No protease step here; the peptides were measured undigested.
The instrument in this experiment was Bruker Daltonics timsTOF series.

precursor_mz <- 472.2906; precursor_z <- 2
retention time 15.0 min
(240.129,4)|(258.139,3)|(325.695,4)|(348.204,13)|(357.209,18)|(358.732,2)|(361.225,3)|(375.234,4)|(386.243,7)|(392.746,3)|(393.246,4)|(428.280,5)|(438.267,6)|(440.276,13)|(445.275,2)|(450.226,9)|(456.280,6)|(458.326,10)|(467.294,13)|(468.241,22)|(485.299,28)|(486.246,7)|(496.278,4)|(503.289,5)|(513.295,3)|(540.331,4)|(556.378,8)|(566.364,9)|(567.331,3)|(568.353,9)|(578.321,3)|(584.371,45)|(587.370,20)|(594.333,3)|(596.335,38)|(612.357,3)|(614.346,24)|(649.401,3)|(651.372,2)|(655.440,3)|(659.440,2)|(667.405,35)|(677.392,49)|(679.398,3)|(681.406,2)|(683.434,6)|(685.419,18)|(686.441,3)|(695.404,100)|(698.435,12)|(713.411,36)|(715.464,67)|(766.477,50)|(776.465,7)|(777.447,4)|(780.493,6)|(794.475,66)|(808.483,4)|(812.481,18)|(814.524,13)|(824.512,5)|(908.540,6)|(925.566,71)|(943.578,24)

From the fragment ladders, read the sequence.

Precursor neutral mass is 942.567 Da (m/z 472.2906, charge state 2+).

y-ion series, C-terminus onward, starting at 19.018 (water plus a proton):
y ion 458.326: +439.308 = a gap (residues unknown)
y ion 587.370: +129.044 = E
y ion 715.464: +128.094 = K
y ion 814.524: +99.060 = V
From the final y ion to the whole peptide (MH+): 129.05 = E

b series read N-terminus first; origin at a proton (1.007):
b ion 357.209: +356.202 = a gap (residues unknown)
b ion 486.246: +129.037 = E
b ion 614.346: +128.100 = K
b ion 713.411: +99.065 = V
b ion 812.481: +99.070 = V
Going from the last b ion to the whole peptide (MH+ minus water): 113.08 = L/I

Assigned peptide EVKEKVVL, theoretical mass 942.575 Da. The masses do not tell L from I, so that choice is not read from the ladders.

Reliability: 0.99
Annotation: int KE-H2O (240.129) | int KE (258.139) | b6-H2O++ (348.204) | b3 (357.209) | int EKVV (456.280) | y4 (458.326) | b4-H2O (468.241) | int VKEK (485.299) | b4 (486.246) | y5 (587.370) | b5-H2O (596.335) | b5 (614.346) | a6 (685.419) | b6-H2O (695.404) | y6-NH3 (698.435) | b6 (713.411) | y6 (715.464) | b7-H2O (794.475) | b7 (812.481) | y7 (814.524) | prec (943.578)